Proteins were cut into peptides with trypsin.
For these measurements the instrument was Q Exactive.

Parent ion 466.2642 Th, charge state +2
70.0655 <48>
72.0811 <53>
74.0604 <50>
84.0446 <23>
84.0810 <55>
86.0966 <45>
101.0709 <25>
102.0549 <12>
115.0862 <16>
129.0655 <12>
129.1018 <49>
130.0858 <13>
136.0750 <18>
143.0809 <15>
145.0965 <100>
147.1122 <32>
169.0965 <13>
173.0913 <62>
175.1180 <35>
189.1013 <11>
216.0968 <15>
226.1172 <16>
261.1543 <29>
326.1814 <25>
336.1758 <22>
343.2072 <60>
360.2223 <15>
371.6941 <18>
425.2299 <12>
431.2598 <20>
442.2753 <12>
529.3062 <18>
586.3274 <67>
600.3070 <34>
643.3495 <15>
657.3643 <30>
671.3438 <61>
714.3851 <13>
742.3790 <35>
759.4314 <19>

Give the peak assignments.
  147.1122 y1+
  261.1543 y2+
  360.2223 y3+
  431.2598 y4+
  759.4314 y7+
  173.0913 b2+
  129.1018 y1-H2O+
  130.0858 y1-NH3+
  74.0604 a1+
  145.0965 a2+
  72.0811 imm. V
  84.0810 imm. K-NH3
  86.0966 imm. L/I

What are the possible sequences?
  TATNLAVNK (confidence 99%)

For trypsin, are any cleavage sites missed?
The peptide contains none.

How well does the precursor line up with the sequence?
theoretical_mz=466.2640; error=+0.4 ppm.